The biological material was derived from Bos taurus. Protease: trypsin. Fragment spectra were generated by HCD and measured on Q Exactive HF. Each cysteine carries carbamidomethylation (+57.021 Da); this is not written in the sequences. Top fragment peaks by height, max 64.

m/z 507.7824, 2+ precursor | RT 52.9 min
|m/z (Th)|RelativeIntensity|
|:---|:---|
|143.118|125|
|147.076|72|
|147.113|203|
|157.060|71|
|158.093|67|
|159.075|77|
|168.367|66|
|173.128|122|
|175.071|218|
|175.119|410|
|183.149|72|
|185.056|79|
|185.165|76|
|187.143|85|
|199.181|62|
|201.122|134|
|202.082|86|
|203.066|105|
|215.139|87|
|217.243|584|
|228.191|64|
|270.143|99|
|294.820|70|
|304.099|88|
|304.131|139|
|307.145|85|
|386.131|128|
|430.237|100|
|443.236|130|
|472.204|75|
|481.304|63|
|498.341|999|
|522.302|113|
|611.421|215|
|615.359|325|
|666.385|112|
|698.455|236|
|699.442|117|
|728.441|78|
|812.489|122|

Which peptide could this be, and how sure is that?
1. DSNSLPLLR | near certain, 99%

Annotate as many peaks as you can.
158.093 -> y1-NH3+ | 173.128 -> SL-CO internal | 175.071 -> a2+ | 175.119 -> y1+ | 185.056 -> b2-H2O+ | 201.122 -> SL internal | 202.082 -> SN internal | 203.066 -> b2+ | 386.131 -> b4-H2O+ | 481.304 -> y4-NH3+ | 498.341 -> y4+ | 611.421 -> y5+ | 698.455 -> y6+ | 812.489 -> y7+

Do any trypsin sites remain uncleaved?
No site was missed.